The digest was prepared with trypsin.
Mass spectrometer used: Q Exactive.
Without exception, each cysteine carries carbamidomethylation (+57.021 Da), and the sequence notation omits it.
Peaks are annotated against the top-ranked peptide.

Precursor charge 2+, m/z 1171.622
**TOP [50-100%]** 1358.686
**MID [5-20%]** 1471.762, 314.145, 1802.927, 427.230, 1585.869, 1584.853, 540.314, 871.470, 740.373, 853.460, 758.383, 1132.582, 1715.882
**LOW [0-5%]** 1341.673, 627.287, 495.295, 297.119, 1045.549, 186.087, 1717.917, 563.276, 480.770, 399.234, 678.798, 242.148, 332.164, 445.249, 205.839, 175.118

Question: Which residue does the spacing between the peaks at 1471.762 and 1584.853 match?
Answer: A difference of 113.091 is observed; it matches leucine or isoleucine (L/I), residue mass 113.084.

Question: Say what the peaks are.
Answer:
- 175.12: y1
- 186.09: b2
- 242.15: int(QL)
- 297.12: b3-NH3
- 314.15: b3
- 332.16: int(ISM)
- 399.23: a4
- 427.23: b4
- 445.25: int(LISM)
- 540.31: b5
- 563.28: y5
- 740.37: b7-H2O
- 758.38: b7
- 853.46: b8-H2O
- 871.47: b8
- 1045.55: y10
- 1132.58: y11
- 1341.67: y13-NH3
- 1358.69: y13
- 1471.76: y14
- 1584.85: y15
- 1585.87: y15 iso1
- 1715.88: y16
- 1802.93: y17

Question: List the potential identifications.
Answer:
  GQQLISMLIPESGAQILTASER [0.99]